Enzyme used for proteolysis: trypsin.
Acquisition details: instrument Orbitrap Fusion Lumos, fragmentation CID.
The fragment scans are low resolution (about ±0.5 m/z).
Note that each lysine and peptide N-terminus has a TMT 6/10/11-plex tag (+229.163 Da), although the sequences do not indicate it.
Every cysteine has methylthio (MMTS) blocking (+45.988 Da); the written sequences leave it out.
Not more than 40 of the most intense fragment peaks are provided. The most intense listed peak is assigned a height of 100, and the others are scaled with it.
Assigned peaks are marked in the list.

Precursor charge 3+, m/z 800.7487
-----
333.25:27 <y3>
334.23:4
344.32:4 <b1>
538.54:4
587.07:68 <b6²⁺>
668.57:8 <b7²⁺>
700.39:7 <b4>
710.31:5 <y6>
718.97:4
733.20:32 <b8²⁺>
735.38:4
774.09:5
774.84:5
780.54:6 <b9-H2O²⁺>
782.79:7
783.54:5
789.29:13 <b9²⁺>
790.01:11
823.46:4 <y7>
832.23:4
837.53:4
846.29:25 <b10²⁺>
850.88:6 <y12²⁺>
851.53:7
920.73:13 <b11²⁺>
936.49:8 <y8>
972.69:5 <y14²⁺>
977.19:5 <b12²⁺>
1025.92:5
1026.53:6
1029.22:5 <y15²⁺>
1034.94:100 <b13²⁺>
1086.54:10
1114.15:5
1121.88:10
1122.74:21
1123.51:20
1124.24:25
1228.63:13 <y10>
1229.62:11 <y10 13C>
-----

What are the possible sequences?
1. NLNEKDYELLCLDGTR, confident

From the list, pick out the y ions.
y3, y6, y7, y8, y10, y12, y14 and y15.

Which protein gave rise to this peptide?
Serotransferrin (TF, P02787), residues 572 to 587.

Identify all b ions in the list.
b1, b4, b6, b7, b8, b9, b10, b11, b12 and b13.

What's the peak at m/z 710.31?
Peak at m/z 710.31, assigned y6: the last 6 residues (CLDGTR), charge 1+.